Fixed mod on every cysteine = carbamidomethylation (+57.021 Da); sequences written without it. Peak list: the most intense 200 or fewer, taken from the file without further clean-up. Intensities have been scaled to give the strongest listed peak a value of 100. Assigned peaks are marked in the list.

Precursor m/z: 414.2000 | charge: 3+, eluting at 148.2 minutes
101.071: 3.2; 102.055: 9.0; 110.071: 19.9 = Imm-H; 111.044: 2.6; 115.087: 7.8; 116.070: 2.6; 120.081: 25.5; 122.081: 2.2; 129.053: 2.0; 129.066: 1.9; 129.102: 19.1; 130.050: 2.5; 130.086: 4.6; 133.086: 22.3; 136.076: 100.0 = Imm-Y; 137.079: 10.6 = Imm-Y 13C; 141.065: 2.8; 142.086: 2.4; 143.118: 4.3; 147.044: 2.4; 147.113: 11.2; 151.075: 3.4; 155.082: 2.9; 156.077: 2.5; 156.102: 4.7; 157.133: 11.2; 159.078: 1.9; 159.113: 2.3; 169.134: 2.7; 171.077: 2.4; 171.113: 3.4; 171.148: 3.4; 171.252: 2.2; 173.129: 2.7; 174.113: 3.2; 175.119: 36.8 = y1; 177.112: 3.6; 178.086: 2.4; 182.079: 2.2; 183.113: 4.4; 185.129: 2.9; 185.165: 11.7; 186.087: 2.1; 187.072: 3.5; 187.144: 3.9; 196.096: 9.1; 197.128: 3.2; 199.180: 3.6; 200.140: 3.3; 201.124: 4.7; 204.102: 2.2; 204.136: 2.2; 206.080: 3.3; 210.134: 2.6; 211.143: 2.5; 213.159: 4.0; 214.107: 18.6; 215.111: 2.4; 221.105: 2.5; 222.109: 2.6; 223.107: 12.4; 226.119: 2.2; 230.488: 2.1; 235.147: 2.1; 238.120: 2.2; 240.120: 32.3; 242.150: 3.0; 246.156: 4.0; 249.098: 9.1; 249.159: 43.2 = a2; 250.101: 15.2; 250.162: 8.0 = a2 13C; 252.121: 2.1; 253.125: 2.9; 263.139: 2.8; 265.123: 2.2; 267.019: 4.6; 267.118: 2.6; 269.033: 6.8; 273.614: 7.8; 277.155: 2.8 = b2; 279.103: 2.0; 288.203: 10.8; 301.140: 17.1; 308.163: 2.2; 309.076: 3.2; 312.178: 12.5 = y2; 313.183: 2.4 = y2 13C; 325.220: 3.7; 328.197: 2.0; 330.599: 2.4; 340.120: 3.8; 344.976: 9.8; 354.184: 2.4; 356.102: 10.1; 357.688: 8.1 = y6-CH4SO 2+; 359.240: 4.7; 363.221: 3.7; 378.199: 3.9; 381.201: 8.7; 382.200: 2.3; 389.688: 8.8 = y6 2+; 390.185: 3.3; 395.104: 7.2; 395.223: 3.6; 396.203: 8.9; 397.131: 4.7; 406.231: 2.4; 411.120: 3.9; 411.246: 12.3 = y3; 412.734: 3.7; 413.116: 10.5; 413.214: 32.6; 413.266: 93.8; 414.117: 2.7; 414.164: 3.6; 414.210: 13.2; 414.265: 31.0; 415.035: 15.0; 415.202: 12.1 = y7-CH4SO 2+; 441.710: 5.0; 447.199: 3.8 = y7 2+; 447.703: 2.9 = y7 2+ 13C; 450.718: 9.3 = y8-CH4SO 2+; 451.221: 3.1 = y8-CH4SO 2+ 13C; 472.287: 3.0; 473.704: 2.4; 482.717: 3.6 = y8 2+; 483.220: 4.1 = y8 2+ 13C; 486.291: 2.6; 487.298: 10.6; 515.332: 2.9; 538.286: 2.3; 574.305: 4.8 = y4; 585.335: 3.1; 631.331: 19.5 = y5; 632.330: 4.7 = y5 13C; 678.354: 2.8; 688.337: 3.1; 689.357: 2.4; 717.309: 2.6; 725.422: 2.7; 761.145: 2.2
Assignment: YLADM(+15.99)GYVHR, high
Elemental formula: C55H81N15O16S
Theoretical neutral mass: 1239.5706 Da
Precursor mass error: +6.1 ppm
Intensity explained: 30%
Bond coverage: 8 of 9
From protein: Ephrin type-A receptor 7 (EPHA7, Q15375)
Location: 748-757
Organism: Homo sapiens

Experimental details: The sample derives from Homo sapiens. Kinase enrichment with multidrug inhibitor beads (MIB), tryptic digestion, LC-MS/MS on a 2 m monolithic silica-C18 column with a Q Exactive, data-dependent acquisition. Recorded for this sample: extract: multidrug inhibitor bead kinase enrichment; method: 2 m monolithic silica-C18 column, Q Exactive. Peptides were generated by digestion with trypsin. The fragments were produced by HCD.